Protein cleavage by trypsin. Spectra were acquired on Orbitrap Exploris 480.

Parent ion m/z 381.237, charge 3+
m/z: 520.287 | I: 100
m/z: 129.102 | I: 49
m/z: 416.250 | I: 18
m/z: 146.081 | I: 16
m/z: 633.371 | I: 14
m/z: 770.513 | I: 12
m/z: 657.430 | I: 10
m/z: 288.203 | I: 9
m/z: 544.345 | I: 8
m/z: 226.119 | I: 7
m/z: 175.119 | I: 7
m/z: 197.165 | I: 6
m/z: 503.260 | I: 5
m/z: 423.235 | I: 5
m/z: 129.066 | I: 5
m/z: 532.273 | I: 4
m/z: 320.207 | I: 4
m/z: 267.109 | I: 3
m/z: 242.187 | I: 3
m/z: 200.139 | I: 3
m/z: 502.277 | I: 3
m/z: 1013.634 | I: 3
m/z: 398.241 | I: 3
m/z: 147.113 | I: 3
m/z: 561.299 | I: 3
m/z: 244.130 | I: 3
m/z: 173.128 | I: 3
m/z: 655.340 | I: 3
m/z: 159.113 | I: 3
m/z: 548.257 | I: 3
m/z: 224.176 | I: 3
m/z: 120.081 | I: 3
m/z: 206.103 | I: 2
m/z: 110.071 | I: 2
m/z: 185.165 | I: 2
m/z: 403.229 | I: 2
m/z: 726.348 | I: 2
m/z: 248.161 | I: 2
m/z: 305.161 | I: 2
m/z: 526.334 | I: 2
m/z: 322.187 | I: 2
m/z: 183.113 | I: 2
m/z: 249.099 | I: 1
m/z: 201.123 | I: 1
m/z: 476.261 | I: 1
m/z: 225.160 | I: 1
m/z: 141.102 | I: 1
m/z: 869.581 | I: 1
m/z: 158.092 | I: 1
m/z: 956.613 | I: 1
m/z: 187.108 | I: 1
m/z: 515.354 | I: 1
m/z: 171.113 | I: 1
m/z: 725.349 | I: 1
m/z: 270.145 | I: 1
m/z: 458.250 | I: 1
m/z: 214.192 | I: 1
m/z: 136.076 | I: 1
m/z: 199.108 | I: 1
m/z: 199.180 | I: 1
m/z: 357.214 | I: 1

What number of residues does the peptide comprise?
12 residues long.

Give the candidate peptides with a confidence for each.
1. GAGSVLLKPATK 0.99

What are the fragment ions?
{"y1": 147.113, "y2": 248.161, "y4": 416.250, "y5": 544.345, "y6": 657.430, "y7": 770.513, "y8": 869.581, "y9": 956.613, "y10": 1013.634, "b2": 129.066, "y1-H2O": 129.102, "y4-H2O": 398.241, "y5-H2O": 526.334, "a3": 158.092, "GSV-H2O internal": 226.119, "GSV internal": 244.130, "PAT internal": 270.145, "GSVL internal": 357.214}

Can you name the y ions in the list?
y1, y2, y4, y5, y6, y7, y8, y9 and y10.

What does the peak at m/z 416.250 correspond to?
m/z 416.250 is assigned as y4, that is, the last 4 residues (PATK), charge 1+.

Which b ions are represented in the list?
b2.

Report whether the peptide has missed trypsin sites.
No site was missed.